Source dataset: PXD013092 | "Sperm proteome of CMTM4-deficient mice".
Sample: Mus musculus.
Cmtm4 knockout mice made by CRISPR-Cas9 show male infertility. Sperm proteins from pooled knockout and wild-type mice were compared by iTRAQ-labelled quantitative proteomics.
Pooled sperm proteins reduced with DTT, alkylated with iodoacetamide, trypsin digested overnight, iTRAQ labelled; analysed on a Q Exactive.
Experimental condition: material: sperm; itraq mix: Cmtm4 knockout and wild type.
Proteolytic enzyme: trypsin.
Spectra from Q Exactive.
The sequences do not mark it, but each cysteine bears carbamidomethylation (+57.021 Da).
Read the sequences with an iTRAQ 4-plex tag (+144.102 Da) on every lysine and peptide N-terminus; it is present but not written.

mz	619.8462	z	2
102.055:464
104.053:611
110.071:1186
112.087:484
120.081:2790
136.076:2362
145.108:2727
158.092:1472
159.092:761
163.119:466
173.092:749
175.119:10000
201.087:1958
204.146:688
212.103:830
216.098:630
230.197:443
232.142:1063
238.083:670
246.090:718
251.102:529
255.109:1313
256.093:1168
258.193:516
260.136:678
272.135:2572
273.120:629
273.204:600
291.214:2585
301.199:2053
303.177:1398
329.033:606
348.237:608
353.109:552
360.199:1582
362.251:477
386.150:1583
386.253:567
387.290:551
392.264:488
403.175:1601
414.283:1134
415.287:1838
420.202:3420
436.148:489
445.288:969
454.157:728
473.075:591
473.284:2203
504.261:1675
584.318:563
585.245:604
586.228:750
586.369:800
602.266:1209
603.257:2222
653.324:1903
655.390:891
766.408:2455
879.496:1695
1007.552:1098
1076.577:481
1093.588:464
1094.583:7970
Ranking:
1. SQLLSYIDR [99%]
Modified residues: only the fixed ones
Elemental formula: C52[13C]3H91N14[15N]O17
Precursor mass error: -0.8 ppm
Share of listed intensity explained: 40%
Bonds covered: 5 of 8
Source protein: DNA replication licensing factor MCM7 (Mcm7, Q61881)
Residues: 388-396
Species: Mus musculus
Measured neutral mass: 1237.678 Da
Residues whose order the peaks leave open: S5-D8
Interpreted peaks: 175.12 y1, 653.32 y5, 766.41 y6, 879.50 y7, 1007.55 y8, 232.14 b1, 360.20 b2, 473.28 b3, 586.37 b4, 158.09 y1-NH3, 272.14 y2-H2O, 273.12 y2-NH3, 655.39 b5-H2O, 204.15 a1, 445.29 a3, 112.09 imm(R-NH3), 136.08 imm(Y), 145.11 cleaved tag